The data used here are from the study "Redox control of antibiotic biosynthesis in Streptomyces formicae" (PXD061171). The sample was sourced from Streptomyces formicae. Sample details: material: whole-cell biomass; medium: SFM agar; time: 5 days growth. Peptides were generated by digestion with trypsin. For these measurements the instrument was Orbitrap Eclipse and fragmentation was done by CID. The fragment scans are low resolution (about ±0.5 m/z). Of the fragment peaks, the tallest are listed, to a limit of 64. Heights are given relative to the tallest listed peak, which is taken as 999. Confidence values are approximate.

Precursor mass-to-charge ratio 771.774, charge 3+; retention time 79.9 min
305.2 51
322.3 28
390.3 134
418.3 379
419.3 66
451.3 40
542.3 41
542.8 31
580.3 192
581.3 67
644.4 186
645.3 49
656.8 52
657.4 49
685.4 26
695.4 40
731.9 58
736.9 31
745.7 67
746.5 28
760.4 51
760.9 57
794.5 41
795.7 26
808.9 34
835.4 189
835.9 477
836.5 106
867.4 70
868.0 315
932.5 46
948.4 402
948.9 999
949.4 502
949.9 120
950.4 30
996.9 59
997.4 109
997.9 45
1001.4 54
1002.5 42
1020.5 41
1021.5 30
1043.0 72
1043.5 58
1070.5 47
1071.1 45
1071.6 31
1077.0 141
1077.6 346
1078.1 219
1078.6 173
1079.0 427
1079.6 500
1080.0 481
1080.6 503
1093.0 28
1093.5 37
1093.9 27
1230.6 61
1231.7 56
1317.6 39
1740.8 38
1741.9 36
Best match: (tmtpro)-IPEPWRPLPEVDEK(tmtpro)
Confidence in the match: 99%
Bonds covered: 8 of 13
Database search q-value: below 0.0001
Source protein: Beta-lactamase (KY5_4029c, A0A291QC29)
Protein positions: 343-356
Taxon: Streptomyces formicae
Precursor neutral mass: 2312.300 Da
Fragment matches:
305.2 51 unknown
322.3 28 unknown
390.3 134 a1
418.3 379 b1
419.3 66 b1 M+1
451.3 40 y1
542.3 41 b6 2+
542.8 31 unknown
580.3 192 y2
581.3 67 y2 M+1
644.4 186 b3
645.3 49 b3 M+1
656.8 52 unknown
657.4 49 unknown
685.4 26 unknown
695.4 40 y3
731.9 58 unknown
736.9 31 unknown
745.7 67 unknown
746.5 28 unknown
760.4 51 b10 2+
760.9 57 unknown
794.5 41 y4
795.7 26 y4 M+1
808.9 34 unknown
835.4 189 unknown
835.9 477 y11 2+
836.5 106 unknown
867.4 70 b12 2+
868.0 315 unknown
932.5 46 unknown
948.4 402 unknown
948.9 999 y13 2+
949.4 502 unknown
949.9 120 unknown
950.4 30 unknown
996.9 59 unknown
997.4 109 unknown
997.9 45 unknown
1001.4 54 unknown
1002.5 42 unknown
1020.5 41 y6
1021.5 30 y6 M+1
1043.0 72 unknown
1043.5 58 unknown
1070.5 47 unknown
1071.1 45 unknown
1071.6 31 unknown
1077.0 141 unknown
1077.6 346 unknown
1078.1 219 unknown
1078.6 173 unknown
1079.0 427 unknown
1079.6 500 unknown
1080.0 481 unknown
1080.6 503 unknown
1093.0 28 unknown
1093.5 37 unknown
1093.9 27 unknown
1230.6 61 y8
1231.7 56 y8 M+1
1317.6 39 unknown
1740.8 38 unknown
1741.9 36 unknown